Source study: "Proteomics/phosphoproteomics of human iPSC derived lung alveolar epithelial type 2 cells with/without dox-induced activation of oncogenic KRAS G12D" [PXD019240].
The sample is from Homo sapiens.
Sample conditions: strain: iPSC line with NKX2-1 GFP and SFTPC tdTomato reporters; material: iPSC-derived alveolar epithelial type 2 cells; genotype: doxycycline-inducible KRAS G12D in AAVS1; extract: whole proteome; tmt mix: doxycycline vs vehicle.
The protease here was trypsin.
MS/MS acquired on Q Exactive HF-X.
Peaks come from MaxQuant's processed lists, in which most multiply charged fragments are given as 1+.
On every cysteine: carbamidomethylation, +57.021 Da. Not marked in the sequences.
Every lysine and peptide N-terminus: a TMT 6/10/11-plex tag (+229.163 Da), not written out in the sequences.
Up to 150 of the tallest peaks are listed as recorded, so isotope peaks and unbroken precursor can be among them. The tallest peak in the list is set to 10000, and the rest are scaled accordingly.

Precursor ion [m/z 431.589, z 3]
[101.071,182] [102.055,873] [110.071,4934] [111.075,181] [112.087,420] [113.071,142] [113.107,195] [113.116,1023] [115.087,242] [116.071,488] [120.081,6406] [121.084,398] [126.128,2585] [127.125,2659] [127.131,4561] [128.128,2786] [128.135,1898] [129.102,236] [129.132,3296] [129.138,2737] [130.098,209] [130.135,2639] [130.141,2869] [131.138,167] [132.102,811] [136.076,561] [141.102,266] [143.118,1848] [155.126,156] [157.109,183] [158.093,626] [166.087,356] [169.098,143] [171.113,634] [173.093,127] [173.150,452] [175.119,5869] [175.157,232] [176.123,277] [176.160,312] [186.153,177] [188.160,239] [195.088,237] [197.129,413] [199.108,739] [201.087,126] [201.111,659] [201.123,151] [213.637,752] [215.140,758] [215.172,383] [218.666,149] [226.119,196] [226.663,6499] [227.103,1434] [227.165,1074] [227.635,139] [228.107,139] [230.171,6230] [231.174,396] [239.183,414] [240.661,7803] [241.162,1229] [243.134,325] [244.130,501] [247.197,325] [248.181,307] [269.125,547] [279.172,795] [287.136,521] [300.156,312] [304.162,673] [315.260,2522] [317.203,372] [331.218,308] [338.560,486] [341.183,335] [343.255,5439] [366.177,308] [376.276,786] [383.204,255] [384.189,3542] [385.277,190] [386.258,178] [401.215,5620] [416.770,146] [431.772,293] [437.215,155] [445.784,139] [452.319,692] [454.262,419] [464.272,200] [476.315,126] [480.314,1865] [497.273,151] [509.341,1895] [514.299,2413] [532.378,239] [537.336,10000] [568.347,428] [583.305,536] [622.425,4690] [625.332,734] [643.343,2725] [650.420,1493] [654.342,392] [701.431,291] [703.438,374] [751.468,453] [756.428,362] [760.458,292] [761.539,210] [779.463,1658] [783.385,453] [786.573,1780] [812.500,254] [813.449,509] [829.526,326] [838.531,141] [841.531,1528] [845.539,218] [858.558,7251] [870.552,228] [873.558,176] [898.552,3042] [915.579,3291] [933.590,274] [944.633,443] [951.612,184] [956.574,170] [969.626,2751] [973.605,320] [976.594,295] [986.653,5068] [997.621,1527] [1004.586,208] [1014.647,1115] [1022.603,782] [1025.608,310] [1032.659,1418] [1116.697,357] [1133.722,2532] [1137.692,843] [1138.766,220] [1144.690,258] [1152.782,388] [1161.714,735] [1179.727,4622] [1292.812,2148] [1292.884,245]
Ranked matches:
#1 LHGIEIPER, probability 99%
PTMs: only the fixed ones | Molecular formula: C55[13C]4H98N15[15N]O16 | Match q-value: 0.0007 | Source protein: Iron-sulfur cluster co-chaperone protein HscB (HSCB, Q8IWL3) | Location: 144-152 | Neutral mass: 1291.745 Da | Order taken from the database: none
Annotation:
| m/z | ion |
|---|---|
| 102.055 | imm. E |
| 110.071 | imm. H |
| 111.075 | imm. H M+1 |
| 112.087 | imm. R-17 |
| 126.128 | reporter ion |
| 127.125 | reporter ion |
| 127.131 | reporter ion |
| 128.128 | reporter ion |
| 128.135 | reporter ion |
| 129.132 | reporter ion |
| 129.138 | reporter ion |
| 130.135 | reporter ion |
| 130.141 | reporter ion |
| 131.138 | reporter ion |
| 143.118 | int GI-28 |
| 157.109 | y1-18 |
| 158.093 | y1-17 |
| 171.113 | int GI |
| 175.119 | y1 |
| 176.123 | y1 M+1 |
| 195.088 | int HG |
| 199.108 | int PE-28 |
| 201.111 | y3^2 |
| 215.140 | int IE-28 |
| 227.103 | int PE |
| 228.107 | int PE M+1 |
| 230.171 | tag ion |
| 231.174 | tag ion M+1 |
| 240.661 | b2^2 |
| 241.162 | b2^2 M+1 |
| 243.134 | int IE |
| 287.136 | y2-17 |
| 300.156 | int GIE |
| 304.162 | y2 |
| 315.260 | a1 |
| 343.255 | b1 |
| 383.204 | y3-18 |
| 384.189 | y3-17 |
| 401.215 | y3 |
| 437.215 | int HGIE |
| 452.319 | a2 |
| 480.314 | b2 |
| 497.273 | y4-17 |
| 509.341 | a3 |
| 514.299 | y4 |
| 537.336 | b3 |
| 622.425 | a4 |
| 625.332 | y5-18 |
| 643.343 | y5 |
| 650.420 | b4 |
| 751.468 | a5 |
| 756.428 | y6 |
| 779.463 | b5 |
| 813.449 | y7 |